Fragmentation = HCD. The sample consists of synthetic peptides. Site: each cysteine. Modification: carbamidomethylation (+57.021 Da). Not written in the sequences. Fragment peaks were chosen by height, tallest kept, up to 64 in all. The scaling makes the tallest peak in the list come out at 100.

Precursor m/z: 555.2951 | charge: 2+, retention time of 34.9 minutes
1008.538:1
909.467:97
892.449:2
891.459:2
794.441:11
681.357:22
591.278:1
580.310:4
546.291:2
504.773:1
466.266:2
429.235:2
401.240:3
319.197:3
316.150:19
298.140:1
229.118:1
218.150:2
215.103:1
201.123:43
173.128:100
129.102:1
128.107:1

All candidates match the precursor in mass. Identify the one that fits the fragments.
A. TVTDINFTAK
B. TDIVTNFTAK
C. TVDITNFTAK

C fits best.

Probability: 99%
Peak identities:
129.102  y1-H2O
173.128  a2
201.123  b2
215.103  internal-VD
218.150  y2
229.118  internal-DI
298.140  b3-H2O
316.150  b3
319.197  y3
401.240  a4
429.235  b4
466.266  y4
504.773  y9++
546.291  prec-H2O++
580.310  y5
681.357  y6
794.441  y7
891.459  y8-H2O
892.449  b8
909.467  y8
1008.538  y9